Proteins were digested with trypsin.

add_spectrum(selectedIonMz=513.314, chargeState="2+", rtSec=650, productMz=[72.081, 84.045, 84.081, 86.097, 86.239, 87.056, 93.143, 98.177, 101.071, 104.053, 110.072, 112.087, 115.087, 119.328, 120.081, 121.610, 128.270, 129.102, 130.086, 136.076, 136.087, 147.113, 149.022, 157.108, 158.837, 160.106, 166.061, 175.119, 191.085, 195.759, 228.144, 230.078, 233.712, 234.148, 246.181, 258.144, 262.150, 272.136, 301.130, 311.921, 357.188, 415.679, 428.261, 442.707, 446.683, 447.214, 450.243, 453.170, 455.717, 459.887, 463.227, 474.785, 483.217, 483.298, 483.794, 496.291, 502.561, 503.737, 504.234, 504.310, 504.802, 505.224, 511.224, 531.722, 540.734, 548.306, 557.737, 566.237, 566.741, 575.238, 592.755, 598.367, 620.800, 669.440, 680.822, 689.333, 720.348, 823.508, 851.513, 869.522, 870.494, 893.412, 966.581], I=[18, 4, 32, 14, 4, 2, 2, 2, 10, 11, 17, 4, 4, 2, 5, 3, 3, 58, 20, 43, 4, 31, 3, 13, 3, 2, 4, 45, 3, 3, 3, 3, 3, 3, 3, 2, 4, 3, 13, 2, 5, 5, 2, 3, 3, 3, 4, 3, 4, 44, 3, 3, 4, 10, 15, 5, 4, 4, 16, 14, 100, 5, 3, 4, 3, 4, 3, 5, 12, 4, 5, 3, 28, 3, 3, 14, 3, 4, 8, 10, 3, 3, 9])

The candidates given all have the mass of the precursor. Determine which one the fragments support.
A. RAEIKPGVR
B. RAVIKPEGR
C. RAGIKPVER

Answer: A (RAEIKPGVR).

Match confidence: 90%
Fragment ions: 175.119 y1; 428.261 y4; 669.440 y6; 869.522 y8; 228.144 b2; 357.188 b3; 598.367 b5; 851.513 b8; 157.108 y1-H2O; 504.310 parent-H2O++; 504.802 parent-NH3++; 72.081 imm V; 84.045 imm E-H2O; 84.081 imm K-NH3; 86.097 imm L/I; 112.087 imm R-NH3